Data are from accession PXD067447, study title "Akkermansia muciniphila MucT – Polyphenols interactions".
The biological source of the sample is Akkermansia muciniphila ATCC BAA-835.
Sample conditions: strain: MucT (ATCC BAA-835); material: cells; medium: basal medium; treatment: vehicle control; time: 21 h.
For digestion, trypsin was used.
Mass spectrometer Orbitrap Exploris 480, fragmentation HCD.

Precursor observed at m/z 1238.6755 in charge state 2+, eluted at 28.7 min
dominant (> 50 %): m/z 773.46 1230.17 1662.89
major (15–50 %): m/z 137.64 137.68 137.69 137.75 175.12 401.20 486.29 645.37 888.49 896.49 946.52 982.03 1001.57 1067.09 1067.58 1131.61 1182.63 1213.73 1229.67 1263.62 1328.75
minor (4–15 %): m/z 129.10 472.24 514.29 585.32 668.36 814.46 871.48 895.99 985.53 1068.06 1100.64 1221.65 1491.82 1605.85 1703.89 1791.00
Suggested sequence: ITEGIATKGNYDLVLDKSAQALR, confident, 99%
Mass error: +1.3 ppm | Matched intensity: 78% | Bond coverage: 17 of 22 | Taxon: Akkermansia muciniphila | Observed mass: 2475.336 Da | Stretches of unproven order: I1-T2, S18-L22
Assignments: 175.12 is y1, 645.37 is y6, 773.46 is y7, 888.49 is y8, 1001.57 is y9, 1100.64 is y10, 1213.73 is y11, 1328.75 is y12, 1491.82 is y13, 1605.85 is y14, 1662.89 is y15, 895.99 is y16^2, 946.52 is y17^2, 982.03 is y18^2, 1067.09 is y20^2, 1131.61 is y21^2, 401.20 is b4, 514.29 is b5, 585.32 is b6, 814.46 is b8, 871.48 is b9, 985.53 is b10, 1263.62 is b12, 1703.89 is b16, 668.36 is b7-18, 486.29 is a5, 1229.67 is precursor-18^2, 1230.17 is precursor-17^2, 896.49 is y16^2 isotope